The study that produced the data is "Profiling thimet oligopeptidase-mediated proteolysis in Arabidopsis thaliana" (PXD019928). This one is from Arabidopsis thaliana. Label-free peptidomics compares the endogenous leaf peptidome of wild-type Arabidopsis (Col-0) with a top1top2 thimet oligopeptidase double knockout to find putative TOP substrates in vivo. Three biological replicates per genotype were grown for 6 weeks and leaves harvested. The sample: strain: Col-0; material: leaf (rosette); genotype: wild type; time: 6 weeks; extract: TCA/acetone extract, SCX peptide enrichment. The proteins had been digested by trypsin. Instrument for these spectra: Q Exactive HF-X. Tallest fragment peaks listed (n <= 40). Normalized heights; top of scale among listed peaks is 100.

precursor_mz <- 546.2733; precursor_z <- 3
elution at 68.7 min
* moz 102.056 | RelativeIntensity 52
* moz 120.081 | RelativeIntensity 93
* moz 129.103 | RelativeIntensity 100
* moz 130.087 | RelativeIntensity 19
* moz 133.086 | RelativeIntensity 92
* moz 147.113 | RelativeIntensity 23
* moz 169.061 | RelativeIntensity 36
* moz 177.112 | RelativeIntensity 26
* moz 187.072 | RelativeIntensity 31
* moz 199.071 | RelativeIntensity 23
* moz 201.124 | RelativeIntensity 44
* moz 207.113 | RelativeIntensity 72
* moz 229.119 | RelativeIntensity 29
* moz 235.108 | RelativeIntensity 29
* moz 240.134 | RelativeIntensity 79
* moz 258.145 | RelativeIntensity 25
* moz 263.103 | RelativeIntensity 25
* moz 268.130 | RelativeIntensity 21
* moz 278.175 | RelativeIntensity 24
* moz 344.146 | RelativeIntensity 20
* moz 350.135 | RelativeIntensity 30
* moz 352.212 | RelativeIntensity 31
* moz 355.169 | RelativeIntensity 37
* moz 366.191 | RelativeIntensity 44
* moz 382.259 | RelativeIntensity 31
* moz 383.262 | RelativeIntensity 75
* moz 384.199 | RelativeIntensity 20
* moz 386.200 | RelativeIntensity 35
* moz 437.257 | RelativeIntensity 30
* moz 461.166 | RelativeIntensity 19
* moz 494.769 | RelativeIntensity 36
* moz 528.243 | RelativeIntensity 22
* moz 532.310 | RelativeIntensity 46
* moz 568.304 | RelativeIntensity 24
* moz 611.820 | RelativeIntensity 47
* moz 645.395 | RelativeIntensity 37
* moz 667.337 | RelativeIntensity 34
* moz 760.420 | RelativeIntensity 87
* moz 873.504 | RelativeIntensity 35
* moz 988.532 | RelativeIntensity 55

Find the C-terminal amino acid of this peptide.
Residue: lysine (K).

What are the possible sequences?
EGVESFDIDIKEQK
Conf.: high, 99%
Other candidates: none found

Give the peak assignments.
129.103 y1-18 | 120.081 imm F | 760.420 y6 | 207.113 internal-SF-28 | 988.532 y8 | 102.056 a1 | 611.820 y10(2+) | 532.310 y4 | 201.124 internal-VE-28 | 645.395 y5 | 494.769 y8(2+) | 169.061 b2-18 | 873.504 y7 | 386.200 y3-18 | 667.337 y11-18(2+) | 187.072 b2 | 437.257 y7(2+) | 350.135 internal-SFD | 229.119 internal-VE | 235.108 internal-SF | 263.103 internal-FD | 258.145 a3 | 568.304 y9(2+) | 147.113 y1 | 268.130 b3-18 | 344.146 internal-DID | 130.087 y1-17

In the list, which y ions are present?
y1, y4, y5, y6, y7, y8, y9 and y10.